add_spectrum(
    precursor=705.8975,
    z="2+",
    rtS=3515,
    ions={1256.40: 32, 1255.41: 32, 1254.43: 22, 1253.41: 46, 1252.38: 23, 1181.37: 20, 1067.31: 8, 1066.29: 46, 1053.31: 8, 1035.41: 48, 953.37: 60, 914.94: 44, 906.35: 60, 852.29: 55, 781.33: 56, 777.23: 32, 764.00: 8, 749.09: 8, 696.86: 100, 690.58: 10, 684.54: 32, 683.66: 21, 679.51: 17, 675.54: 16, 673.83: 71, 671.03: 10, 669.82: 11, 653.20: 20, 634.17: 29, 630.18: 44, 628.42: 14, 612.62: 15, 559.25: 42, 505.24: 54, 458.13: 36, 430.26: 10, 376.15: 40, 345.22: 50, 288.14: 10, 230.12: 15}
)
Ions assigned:
376.15 y1
505.24 y2
634.17 y3
781.33 y4
852.29 y5
953.37 y6
1066.29 y7
345.22 b1
458.13 b2
559.25 b3
630.18 b4
777.23 b5
906.35 b6
1035.41 b7
430.26 a2
696.86 parent-H2O^2
1067.31 y7 M+1
Sequence: [TMT6plex]-DLTAFEEK[TMT6plex]
Probability: 0.99
Precursor mass error: -0.2 ppm; Intensity explained: 60%; Bonds covered: 7 of 7; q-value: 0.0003; From protein: Guanine nucleotide exchange factor DBS (Mcf2l, Q64096); Protein positions: 393-400; Protein's organism: Mus musculus

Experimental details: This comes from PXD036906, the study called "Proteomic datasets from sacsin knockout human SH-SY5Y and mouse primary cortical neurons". The sample comes from Mus musculus. The digestion used trypsin. Method used for fragmentation: CID. Fragments were measured at unit resolution, so match them within 0.5 m/z.